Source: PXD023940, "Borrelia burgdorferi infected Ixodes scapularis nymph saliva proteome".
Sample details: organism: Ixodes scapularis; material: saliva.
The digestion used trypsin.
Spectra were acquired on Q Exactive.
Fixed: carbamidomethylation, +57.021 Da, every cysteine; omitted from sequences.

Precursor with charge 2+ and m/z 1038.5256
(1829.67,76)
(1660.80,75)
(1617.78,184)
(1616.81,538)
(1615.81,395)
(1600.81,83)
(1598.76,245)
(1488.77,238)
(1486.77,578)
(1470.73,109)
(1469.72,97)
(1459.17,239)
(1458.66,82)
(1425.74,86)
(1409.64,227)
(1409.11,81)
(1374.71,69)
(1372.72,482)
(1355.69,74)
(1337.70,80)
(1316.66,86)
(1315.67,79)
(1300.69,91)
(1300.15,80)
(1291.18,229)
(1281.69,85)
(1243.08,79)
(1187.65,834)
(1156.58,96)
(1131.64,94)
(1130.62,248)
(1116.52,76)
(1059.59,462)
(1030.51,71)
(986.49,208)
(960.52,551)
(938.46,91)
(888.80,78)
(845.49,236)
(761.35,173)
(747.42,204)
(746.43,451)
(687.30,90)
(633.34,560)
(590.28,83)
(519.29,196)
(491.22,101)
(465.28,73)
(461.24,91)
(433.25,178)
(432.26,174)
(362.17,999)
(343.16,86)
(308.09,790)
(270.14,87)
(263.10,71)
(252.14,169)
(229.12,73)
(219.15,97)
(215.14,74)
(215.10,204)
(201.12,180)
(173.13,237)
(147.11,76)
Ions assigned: y1 +K (147.11) | y3 +WV (432.26) | y4 +S (519.29) | y5 +N (633.34) | y6 +I (746.43) | y7 +V (845.49) | y8 +D (960.52) | y9 +V (1059.59) | y10 +A (1130.62) | y11 +G (1187.65) | y13 +GQ (1372.72) | y14 +N (1486.77) | y15 +E (1615.81) | b2 +VD (215.10) | b3 +F (362.17) | b4 +V (461.24) | b5 +E (590.28) | b7 +NG (761.35) | b11 (1116.52) | y13-NH3 (1355.69) | b6-NH3 (687.30) | a4 (433.25) | VE-CO internal (201.12) | VE internal (229.12) | DF internal (263.10) | VEN internal (343.16) | DFVE internal (491.22) | y15 13C (1616.81)
Sequence: VDFVENGQGAVDVINSWVK - 0.99
Molecular formula: C93H142N24O30
Precursor error: +2.1 ppm
Matched intensity: 62%
Cleavages seen: 16 of 18
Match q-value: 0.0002
Measured neutral mass: 2075.037 Da
Order taken from the database: V1-D2, W17-V18